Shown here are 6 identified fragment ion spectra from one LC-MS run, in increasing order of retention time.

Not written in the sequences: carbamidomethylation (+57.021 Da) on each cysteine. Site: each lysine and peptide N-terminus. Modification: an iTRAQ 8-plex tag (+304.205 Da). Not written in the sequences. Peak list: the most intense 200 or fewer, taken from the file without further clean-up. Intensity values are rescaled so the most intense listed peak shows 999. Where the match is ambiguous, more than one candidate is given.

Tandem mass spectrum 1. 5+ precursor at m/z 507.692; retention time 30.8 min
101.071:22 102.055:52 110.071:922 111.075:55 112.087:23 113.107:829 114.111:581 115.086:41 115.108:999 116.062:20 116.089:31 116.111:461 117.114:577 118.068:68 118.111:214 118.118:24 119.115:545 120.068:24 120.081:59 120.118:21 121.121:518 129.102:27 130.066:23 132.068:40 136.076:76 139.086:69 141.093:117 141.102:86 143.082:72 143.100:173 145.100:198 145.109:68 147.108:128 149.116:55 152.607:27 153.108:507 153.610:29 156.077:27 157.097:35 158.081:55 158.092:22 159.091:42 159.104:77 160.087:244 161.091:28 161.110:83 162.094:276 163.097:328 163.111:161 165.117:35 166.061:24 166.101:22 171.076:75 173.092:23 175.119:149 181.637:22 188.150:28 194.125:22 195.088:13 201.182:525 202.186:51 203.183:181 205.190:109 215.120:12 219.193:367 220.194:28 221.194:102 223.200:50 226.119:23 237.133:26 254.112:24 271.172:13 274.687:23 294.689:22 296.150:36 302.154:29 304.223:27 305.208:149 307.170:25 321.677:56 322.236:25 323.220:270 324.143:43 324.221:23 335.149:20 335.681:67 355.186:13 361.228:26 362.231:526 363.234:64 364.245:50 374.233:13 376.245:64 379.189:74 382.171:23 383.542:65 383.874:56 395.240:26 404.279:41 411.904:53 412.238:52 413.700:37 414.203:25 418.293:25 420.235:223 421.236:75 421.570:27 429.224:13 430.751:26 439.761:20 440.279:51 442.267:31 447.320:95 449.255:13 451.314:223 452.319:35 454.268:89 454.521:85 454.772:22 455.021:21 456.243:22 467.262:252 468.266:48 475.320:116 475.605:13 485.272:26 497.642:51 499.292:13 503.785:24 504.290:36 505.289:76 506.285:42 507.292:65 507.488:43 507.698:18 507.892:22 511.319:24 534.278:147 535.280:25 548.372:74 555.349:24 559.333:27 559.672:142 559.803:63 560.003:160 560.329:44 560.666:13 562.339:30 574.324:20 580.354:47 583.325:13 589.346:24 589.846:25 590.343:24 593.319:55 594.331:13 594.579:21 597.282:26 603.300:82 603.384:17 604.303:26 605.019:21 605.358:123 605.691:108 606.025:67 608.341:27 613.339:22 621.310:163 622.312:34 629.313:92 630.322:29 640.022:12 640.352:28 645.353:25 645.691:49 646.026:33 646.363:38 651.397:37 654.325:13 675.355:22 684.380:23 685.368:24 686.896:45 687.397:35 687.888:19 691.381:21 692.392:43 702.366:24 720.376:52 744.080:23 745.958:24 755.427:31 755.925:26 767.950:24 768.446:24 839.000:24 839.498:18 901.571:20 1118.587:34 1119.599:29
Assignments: [(451.314, "y1 +K"), (548.372, "y2 +P"), (274.687, "y2^2+"), (603.384, "y5^2+ +PQK"), (745.958, "y7^2+ +ER"), (497.642, "y7^3+"), (839.000, "y8^2+ +W"), (559.672, "y8^3+"), (605.358, "y9^3+ +H"), (420.235, "b1 +D"), (534.278, "b2 +N"), (621.310, "b3 +S"), (720.376, "b4 +V"), (429.224, "b5^2+ +H"), (603.300, "b3-H2O"), (702.366, "b4-H2O"), (593.319, "a3"), (507.488, "prec^5+"), (101.071, "immonium Q"), (102.055, "immonium E"), (110.071, "immonium H"), (112.087, "immonium R-NH3"), (159.091, "immonium W"), (305.208, "cleaved tag"), (113.107, "tag reporter"), (114.111, "tag reporter"), (115.108, "tag reporter"), (116.111, "tag reporter"), (117.114, "tag reporter"), (118.111, "tag reporter"), (118.118, "tag reporter"), (119.115, "tag reporter"), (120.118, "tag reporter"), (121.121, "tag reporter"), (111.075, "immonium H 13C"), (421.236, "b1 13C"), (452.319, "y1 13C"), (535.280, "b2 13C"), (560.003, "y8^3+ 13C"), (604.303, "b3-H2O 13C"), (605.691, "y9^3+ 13C"), (606.025, "y9^3+ 13C2"), (622.312, "b3 13C"), (839.498, "y8^2+ 13C")]
Interpretation: DNSVHWERPQKPK with an M+1 precursor, good, 95%

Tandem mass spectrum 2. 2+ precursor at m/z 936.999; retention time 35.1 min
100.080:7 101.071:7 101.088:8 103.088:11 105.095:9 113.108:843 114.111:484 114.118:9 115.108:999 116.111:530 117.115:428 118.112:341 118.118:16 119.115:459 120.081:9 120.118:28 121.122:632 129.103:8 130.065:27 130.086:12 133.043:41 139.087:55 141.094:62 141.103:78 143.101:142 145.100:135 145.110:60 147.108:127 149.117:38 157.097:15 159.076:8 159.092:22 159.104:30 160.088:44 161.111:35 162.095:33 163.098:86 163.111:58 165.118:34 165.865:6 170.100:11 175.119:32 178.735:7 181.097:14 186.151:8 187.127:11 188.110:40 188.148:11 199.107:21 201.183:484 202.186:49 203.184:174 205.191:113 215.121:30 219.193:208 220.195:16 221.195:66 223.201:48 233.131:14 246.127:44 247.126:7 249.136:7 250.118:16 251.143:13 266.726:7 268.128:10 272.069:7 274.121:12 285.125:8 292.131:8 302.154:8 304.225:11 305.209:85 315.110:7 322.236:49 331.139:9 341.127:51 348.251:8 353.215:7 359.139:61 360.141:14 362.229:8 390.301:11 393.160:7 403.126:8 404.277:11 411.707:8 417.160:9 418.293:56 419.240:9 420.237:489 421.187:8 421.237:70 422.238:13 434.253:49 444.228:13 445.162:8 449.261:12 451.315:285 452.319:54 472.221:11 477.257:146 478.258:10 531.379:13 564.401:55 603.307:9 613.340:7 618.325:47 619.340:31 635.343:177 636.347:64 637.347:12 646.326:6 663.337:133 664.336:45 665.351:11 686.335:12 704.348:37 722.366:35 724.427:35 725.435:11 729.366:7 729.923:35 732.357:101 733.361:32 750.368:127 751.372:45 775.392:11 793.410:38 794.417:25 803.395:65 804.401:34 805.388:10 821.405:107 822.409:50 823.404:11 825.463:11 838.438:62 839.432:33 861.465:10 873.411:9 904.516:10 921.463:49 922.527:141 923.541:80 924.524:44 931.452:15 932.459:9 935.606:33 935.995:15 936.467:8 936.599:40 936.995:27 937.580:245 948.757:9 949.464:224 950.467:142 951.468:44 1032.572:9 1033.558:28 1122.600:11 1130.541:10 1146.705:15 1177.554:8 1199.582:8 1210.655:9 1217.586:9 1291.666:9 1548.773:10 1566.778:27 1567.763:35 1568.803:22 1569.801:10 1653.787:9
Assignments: [(451.315, "y1 +K"), (564.401, "y2 +I"), (724.427, "y3 +C"), (922.527, "y5 +PT"), (420.237, "b1 +D"), (477.257, "b2 +G"), (663.337, "b3 +W"), (750.368, "b4 +S"), (821.405, "b5 +A"), (949.464, "b6 +Q"), (904.516, "y5-H2O"), (1032.572, "y6-H2O"), (1033.558, "y6-NH3"), (732.357, "b4-H2O"), (803.395, "b5-H2O"), (931.452, "b6-H2O"), (1130.541, "b8-NH3"), (449.261, "a2"), (635.343, "a3"), (793.410, "a5"), (921.463, "a6"), (935.995, "prec^2+"), (331.139, "internal GWS"), (341.127, "internal PTC-H2O"), (359.139, "internal PTC"), (472.221, "internal PTCI"), (101.071, "immonium Q"), (133.043, "immonium C(cam)"), (159.092, "immonium W"), (305.209, "cleaved tag"), (113.108, "tag reporter"), (114.111, "tag reporter"), (114.118, "tag reporter"), (115.108, "tag reporter"), (116.111, "tag reporter"), (117.115, "tag reporter"), (118.112, "tag reporter"), (118.118, "tag reporter"), (119.115, "tag reporter"), (120.118, "tag reporter"), (121.122, "tag reporter"), (360.141, "internal PTC 13C"), (421.237, "b1 13C"), (422.238, "b1 13C2"), (452.319, "y1 13C"), (478.258, "b2 13C"), (636.347, "a3 13C"), (637.347, "a3 13C2"), (664.336, "b3 13C"), (725.435, "y3 13C"), (733.361, "b4-H2O 13C"), (751.372, "b4 13C"), (794.417, "a5 13C"), (804.401, "b5-H2O 13C"), (822.409, "b5 13C"), (932.459, "b6-H2O 13C"), (950.467, "b6 13C"), (951.468, "b6 13C2")]
Interpretation: DGWSAQPTCIK with an M+2 precursor, firm, 99%

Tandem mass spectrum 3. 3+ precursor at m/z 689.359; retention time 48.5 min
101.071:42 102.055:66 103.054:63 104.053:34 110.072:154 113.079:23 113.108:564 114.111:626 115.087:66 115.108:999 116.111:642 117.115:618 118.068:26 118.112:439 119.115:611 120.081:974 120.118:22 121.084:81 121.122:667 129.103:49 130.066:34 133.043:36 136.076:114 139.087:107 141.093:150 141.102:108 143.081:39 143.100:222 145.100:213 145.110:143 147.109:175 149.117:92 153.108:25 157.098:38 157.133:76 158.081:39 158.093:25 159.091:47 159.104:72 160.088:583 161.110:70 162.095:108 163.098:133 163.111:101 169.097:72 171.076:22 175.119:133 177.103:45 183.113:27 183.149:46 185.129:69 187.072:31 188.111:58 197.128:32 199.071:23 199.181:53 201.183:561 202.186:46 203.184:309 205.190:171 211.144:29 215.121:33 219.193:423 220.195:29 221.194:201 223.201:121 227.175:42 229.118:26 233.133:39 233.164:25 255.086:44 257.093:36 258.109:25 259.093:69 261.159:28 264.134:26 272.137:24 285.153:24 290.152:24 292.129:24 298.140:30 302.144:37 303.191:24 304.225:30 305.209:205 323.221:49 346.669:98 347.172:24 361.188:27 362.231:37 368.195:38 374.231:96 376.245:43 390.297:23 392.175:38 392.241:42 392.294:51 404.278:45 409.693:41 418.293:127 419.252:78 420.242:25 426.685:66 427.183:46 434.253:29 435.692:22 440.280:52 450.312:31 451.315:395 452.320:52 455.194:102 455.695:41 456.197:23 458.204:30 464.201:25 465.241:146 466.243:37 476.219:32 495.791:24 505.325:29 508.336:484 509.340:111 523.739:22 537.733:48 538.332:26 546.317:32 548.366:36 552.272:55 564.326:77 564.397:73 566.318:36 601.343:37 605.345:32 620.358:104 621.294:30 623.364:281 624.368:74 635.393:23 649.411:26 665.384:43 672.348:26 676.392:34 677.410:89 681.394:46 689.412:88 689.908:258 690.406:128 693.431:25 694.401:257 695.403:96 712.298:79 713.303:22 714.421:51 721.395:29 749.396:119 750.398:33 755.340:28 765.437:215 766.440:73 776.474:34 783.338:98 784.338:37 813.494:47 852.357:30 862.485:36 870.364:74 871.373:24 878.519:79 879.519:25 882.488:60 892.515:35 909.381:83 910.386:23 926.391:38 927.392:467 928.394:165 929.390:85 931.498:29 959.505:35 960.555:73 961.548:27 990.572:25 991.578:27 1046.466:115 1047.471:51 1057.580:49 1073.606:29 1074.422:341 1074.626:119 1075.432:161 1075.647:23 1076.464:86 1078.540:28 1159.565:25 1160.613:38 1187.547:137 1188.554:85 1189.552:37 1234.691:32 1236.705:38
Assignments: [(451.315, "y1 +K"), (508.336, "y2 +G"), (623.364, "y3 +D"), (694.401, "y4 +A"), (765.437, "y5 +A"), (878.519, "y6 +L"), (465.241, "b1 +C"), (552.272, "b2 +S"), (712.298, "b3 +C"), (783.338, "b4 +A"), (870.364, "b5 +S"), (927.392, "b6 +G"), (1187.547, "b8 +FL"), (676.392, "y4-H2O"), (852.357, "b5-H2O"), (909.381, "b6-H2O"), (755.340, "a4"), (258.109, "internal AAD"), (292.129, "internal SGF"), (133.043, "immonium C(cam)"), (305.209, "cleaved tag"), (113.108, "tag reporter"), (114.111, "tag reporter"), (115.108, "tag reporter"), (116.111, "tag reporter"), (117.115, "tag reporter"), (118.112, "tag reporter"), (119.115, "tag reporter"), (120.118, "tag reporter"), (121.122, "tag reporter"), (452.320, "y1 13C"), (466.243, "b1 13C"), (509.340, "y2 13C"), (624.368, "y3 13C"), (695.403, "y4 13C"), (713.303, "b3 13C"), (766.440, "y5 13C"), (784.338, "b4 13C"), (871.373, "b5 13C"), (879.519, "y6 13C"), (910.386, "b6-H2O 13C"), (928.394, "b6 13C"), (929.390, "b6 13C2"), (1188.554, "b8 13C"), (1189.552, "b8 13C2")]
Interpretation: CSCASGFLLAADGK with an M+1 precursor, firm, 99%

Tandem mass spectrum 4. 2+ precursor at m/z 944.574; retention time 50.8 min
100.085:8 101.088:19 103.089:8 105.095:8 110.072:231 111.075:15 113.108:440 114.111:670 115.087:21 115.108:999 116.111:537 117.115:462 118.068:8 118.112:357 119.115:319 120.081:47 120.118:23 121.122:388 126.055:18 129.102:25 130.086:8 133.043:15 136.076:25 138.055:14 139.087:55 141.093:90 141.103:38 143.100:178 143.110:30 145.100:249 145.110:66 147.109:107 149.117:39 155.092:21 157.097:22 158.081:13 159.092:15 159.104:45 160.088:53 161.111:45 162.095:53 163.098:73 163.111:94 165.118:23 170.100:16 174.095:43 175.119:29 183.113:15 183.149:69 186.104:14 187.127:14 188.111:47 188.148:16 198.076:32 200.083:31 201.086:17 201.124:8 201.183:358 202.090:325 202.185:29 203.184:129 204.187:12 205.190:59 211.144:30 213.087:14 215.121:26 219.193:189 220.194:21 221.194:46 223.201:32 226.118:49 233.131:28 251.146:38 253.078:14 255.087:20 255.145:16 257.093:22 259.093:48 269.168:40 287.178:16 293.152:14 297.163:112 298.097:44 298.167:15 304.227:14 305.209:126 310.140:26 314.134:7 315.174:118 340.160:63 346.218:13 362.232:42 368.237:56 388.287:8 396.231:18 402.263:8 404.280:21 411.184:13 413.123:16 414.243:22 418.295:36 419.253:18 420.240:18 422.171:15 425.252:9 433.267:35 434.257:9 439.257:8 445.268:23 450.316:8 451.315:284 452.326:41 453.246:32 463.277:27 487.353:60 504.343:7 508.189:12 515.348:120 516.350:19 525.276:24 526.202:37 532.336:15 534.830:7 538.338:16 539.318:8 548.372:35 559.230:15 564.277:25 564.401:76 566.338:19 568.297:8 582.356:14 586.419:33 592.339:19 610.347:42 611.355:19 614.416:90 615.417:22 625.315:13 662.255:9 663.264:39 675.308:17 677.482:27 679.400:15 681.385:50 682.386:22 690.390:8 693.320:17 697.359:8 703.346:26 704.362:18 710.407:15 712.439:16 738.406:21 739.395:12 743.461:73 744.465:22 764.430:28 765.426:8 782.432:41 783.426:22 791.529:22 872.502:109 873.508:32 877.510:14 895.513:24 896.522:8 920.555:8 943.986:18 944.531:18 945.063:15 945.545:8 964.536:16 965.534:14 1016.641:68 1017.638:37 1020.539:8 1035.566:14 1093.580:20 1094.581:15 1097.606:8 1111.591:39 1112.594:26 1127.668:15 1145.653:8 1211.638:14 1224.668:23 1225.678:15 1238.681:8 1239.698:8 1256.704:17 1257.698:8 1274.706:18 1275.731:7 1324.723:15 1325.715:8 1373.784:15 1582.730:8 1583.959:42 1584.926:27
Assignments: [(451.315, "y1 +K"), (564.401, "y2 +I"), (677.482, "y3 +L"), (791.529, "y4 +N"), (1016.641, "y6 +PQ"), (1274.706, "y8 +EE"), (1373.784, "y9 +V"), (402.263, "b1 +P"), (515.348, "b2 +L"), (614.416, "b3 +V"), (743.461, "b4 +E"), (872.502, "b5 +E"), (1097.606, "b7 +PQ"), (1211.638, "b8 +N"), (1324.723, "b9 +L"), (1127.668, "y7-H2O"), (1256.704, "y8-H2O"), (487.353, "a2"), (586.419, "a3"), (305.209, "cleaved tag"), (113.108, "tag reporter"), (114.111, "tag reporter"), (115.108, "tag reporter"), (116.111, "tag reporter"), (117.115, "tag reporter"), (118.112, "tag reporter"), (119.115, "tag reporter"), (120.118, "tag reporter"), (121.122, "tag reporter"), (516.350, "b2 13C"), (615.417, "b3 13C"), (744.465, "b4 13C"), (873.508, "b5 13C"), (1017.638, "y6 13C"), (1257.698, "y8-H2O 13C"), (1325.715, "b9 13C")]
Interpretation: PLVEEPQNLIK, firm, 99%

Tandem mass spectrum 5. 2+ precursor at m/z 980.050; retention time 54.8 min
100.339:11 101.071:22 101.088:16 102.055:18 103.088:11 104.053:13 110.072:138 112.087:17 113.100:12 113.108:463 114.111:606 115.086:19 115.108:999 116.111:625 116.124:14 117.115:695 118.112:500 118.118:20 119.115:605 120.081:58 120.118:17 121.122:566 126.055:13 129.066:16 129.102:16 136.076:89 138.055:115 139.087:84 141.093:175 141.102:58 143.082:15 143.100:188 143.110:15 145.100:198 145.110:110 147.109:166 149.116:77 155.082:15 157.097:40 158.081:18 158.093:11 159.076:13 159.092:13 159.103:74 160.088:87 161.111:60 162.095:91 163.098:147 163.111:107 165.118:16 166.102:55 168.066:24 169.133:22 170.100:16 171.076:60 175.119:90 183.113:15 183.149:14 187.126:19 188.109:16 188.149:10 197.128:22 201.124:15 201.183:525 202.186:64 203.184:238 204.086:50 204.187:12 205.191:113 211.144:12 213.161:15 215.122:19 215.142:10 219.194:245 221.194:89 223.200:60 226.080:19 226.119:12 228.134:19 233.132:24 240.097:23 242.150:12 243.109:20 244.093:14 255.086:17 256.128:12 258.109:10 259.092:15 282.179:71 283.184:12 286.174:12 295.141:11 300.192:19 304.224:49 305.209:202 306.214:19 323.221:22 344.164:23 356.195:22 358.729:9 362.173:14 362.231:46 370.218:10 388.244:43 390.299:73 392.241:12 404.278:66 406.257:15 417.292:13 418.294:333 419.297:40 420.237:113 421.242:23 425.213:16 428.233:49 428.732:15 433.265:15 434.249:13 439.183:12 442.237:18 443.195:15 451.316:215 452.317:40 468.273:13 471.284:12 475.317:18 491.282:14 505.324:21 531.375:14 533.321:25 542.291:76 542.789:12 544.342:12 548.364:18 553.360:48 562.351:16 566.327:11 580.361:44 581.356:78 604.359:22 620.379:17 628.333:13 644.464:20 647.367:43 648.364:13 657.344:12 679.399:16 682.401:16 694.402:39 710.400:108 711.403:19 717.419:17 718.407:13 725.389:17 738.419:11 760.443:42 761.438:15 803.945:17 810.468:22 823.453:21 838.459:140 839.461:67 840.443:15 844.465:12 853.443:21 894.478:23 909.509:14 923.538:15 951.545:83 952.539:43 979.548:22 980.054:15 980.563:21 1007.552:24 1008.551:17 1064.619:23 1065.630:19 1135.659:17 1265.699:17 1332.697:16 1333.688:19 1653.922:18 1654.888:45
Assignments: [(451.316, "y1 +K"), (580.361, "y2 +E"), (694.402, "y3 +N"), (823.453, "y4 +E"), (894.478, "y5 +A"), (1007.552, "y6 +L"), (418.294, "b1 +L"), (581.356, "b2 +Y"), (710.400, "b3 +E"), (838.459, "b4 +Q"), (951.545, "b5 +I"), (1064.619, "b6 +L"), (1135.659, "b7 +A"), (562.351, "y2-H2O"), (390.299, "a1"), (553.360, "a2"), (682.401, "a3"), (979.548, "prec^2+"), (101.071, "immonium Q"), (102.055, "immonium E"), (136.076, "immonium Y"), (305.209, "cleaved tag"), (113.108, "tag reporter"), (114.111, "tag reporter"), (115.108, "tag reporter"), (116.111, "tag reporter"), (117.115, "tag reporter"), (118.112, "tag reporter"), (118.118, "tag reporter"), (119.115, "tag reporter"), (120.118, "tag reporter"), (121.122, "tag reporter"), (306.214, "cleaved tag 13C"), (419.297, "b1 13C"), (452.317, "y1 13C"), (711.403, "b3 13C"), (839.461, "b4 13C"), (980.054, "prec^2+ 13C"), (980.563, "prec^2+ 13C2"), (1008.551, "y6 13C"), (1065.630, "b6 13C")]
Interpretation: LYEQILAENEK with an M+1 precursor, firm, 99%

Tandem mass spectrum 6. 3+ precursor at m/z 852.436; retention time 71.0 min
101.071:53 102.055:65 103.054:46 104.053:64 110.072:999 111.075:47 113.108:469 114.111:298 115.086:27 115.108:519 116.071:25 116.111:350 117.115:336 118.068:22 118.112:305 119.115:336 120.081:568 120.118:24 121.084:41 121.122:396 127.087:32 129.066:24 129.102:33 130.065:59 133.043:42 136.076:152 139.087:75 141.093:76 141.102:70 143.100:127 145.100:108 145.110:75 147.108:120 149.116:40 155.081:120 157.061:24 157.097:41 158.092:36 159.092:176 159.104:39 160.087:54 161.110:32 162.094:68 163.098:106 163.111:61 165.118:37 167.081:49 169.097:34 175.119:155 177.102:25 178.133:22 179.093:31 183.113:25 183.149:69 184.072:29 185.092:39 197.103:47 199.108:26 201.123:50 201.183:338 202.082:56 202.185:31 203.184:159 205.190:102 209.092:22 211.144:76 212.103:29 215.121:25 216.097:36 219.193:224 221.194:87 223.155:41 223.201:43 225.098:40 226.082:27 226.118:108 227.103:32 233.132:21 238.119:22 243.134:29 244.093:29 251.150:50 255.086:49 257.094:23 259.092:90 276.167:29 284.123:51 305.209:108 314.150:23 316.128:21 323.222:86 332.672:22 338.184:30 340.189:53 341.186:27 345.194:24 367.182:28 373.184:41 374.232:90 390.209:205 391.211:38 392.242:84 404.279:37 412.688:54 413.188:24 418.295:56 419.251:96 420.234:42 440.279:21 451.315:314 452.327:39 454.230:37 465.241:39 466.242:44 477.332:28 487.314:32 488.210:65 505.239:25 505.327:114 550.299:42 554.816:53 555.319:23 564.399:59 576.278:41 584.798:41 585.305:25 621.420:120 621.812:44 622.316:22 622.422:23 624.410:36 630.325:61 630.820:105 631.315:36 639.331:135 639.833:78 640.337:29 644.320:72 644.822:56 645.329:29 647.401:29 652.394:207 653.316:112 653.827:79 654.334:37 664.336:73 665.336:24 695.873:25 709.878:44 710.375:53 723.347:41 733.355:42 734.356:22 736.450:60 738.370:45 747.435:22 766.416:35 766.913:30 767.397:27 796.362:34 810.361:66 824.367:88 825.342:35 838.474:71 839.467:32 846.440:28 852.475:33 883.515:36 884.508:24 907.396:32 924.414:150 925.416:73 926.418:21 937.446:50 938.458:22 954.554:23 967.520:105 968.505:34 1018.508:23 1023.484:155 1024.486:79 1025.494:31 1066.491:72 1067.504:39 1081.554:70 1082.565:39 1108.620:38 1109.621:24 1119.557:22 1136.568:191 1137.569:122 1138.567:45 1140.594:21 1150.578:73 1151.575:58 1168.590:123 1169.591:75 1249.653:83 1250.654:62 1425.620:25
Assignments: [(175.119, "y1 +R"), (276.167, "y2 +T"), (390.209, "y3 +N"), (505.239, "y4 +D"), (576.278, "y5 +A"), (723.347, "y6 +F"), (810.361, "y7 +S"), (924.414, "y8 +N"), (1023.484, "y9 +V"), (1136.568, "y10 +L"), (1249.653, "y11 +L"), (392.242, "b1 +S"), (505.327, "b2 +L"), (652.394, "b3 +F"), (838.474, "b4 +W"), (967.520, "b5 +E"), (1081.554, "b6 +N"), (1168.590, "b7 +S"), (709.878, "b9^2+ +HL"), (766.416, "b10^2+ +L"), (158.092, "y1-NH3"), (373.184, "y3-NH3"), (488.210, "y4-NH3"), (907.396, "y8-NH3"), (1119.557, "y10-NH3"), (487.314, "b2-H2O"), (1150.578, "b7-H2O"), (644.320, "b8-H2O^2+"), (477.332, "a2"), (624.410, "a3"), (1140.594, "a7"), (846.440, "prec-NH3^3+"), (338.184, "internal SHL"), (102.055, "immonium E"), (110.072, "immonium H"), (159.092, "immonium W"), (113.108, "tag reporter"), (114.111, "tag reporter"), (115.108, "tag reporter"), (116.111, "tag reporter"), (117.115, "tag reporter"), (118.112, "tag reporter"), (119.115, "tag reporter"), (120.118, "tag reporter"), (121.122, "tag reporter"), (111.075, "immonium H 13C"), (391.211, "y3 13C"), (644.822, "b8-H2O^2+ 13C"), (645.329, "b8-H2O^2+ 13C2"), (710.375, "b9^2+ 13C"), (766.913, "b10^2+ 13C"), (925.416, "y8 13C"), (926.418, "y8 13C2"), (1024.486, "y9 13C"), (1025.494, "y9 13C2"), (1082.565, "b6 13C"), (1137.569, "y10 13C"), (1138.567, "y10 13C2"), (1151.575, "b7-H2O 13C"), (1169.591, "b7 13C"), (1250.654, "y11 13C")]
Interpretation: SLFWENSHLLVNSFADNTR with an M+1 precursor, firm, 99%

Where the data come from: Organism: Homo sapiens. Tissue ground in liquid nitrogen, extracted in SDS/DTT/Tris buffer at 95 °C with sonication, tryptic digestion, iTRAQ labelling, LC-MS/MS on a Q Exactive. enzyme=trypsin. Spectrometer: Q Exactive.